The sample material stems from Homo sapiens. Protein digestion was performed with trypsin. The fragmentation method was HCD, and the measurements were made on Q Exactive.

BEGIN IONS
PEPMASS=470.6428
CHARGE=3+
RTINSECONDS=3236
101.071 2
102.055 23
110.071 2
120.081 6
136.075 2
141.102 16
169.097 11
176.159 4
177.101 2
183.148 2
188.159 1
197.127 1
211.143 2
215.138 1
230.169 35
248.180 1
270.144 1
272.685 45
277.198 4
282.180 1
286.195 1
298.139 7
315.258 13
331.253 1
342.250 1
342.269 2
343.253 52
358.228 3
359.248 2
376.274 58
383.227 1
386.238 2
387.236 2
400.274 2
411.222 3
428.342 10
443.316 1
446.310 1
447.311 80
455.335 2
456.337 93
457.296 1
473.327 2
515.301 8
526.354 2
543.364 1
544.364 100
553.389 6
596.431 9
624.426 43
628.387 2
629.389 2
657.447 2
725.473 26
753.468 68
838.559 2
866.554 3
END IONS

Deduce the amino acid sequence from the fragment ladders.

Precursor (3+) at m/z 470.6428: neutral mass 1408.907 Da.

For the y series, read from the C-terminus and start from water plus a proton (19.018):
y1 376.274: +357.256 = K(+229.16)
y2 447.311: +71.037 = A
y3 544.364: +97.053 = P
y4 657.447: +113.083 = L/I
Gap between the last y ion and the whole peptide (MH+): 752.47 = an unread stretch

The b series is read from the N-terminus and starts from a proton (1.007):
b1 343.253: +342.246 = L/I with the terminal +229.16
b2 456.337: +113.084 = L/I
b3 553.389: +97.052 = P
b4 624.426: +71.037 = A
b5 753.468: +129.042 = E
b6 866.554: +113.086 = L/I
Interval from the last b ion to the full peptide (MH+ less H2O): 525.35 = an unread stretch

Matched to (tmt)-LLPAELPAK(tmt), 1408.906 Da calc. Caveat: nothing in these steps tells L from I.

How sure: 99%
Annotation:
  544.364 y3+
  456.337 b2+
  447.311 y2+
  753.468 b5+
  376.274 y1+
  343.253 b1+
  272.685 y3++
  624.426 b4+
  230.169 intact tag
  725.473 a5+
  102.055 immonium E
  141.102 PA-CO internal
  315.258 a1+
  169.097 PA internal
  428.342 a2+
  596.431 a4+
  298.139 PAE internal
  553.389 b3+
  866.554 b6+
  411.222 LPAE internal
  657.447 y4+
  211.143 LP internal
  838.559 a6+
  183.148 LP-CO internal
  526.354 y3-H2O+
  359.248 y1-NH3+
  282.180 LPA internal